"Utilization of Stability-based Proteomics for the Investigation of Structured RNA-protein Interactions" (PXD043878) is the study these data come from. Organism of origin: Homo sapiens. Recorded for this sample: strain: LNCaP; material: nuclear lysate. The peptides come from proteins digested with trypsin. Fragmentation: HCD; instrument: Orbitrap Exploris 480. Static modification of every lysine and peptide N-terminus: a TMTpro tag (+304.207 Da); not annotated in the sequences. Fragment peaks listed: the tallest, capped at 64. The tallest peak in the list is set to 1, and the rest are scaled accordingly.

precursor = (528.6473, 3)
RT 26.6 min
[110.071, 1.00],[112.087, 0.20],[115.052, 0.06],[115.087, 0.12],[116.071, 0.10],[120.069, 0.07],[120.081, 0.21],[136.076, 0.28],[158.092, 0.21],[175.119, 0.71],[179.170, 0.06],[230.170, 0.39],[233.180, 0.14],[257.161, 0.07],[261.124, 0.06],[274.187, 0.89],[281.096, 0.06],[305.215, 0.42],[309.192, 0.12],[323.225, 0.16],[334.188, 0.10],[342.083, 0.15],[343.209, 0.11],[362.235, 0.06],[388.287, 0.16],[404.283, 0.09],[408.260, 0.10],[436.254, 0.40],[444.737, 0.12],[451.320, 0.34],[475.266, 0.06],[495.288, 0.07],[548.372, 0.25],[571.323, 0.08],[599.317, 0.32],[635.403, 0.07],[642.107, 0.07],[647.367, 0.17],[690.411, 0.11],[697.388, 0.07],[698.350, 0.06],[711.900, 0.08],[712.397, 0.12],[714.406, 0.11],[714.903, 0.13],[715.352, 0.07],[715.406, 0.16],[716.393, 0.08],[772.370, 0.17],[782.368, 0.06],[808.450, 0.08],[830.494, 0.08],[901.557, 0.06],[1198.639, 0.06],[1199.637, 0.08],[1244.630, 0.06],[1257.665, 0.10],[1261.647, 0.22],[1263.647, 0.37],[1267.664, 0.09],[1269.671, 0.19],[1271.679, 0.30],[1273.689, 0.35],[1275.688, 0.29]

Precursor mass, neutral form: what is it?
1582.920 Da [(m/z − 1.00728) × 3].

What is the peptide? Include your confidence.
MYPPRSPK (confidence 98%)

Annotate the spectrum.
451.320 (y1), 548.372 (y2), 635.403 (y3), 436.254 (b1), 599.317 (b2), 475.266 (b5^2), 408.260 (a1), 571.323 (a2), 112.087 (R-NH3 immonium), 136.076 (Y immonium), 305.215 (whole tag)

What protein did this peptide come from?
Ataxin-2-like protein (ATXN2L, Q8WWM7), residues 444 to 451.

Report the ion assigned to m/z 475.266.
Assignment for m/z 475.266: b5^2, i.e. the first 5 residues (MYPPR), charge 2+.

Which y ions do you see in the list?
y1, y2 and y3.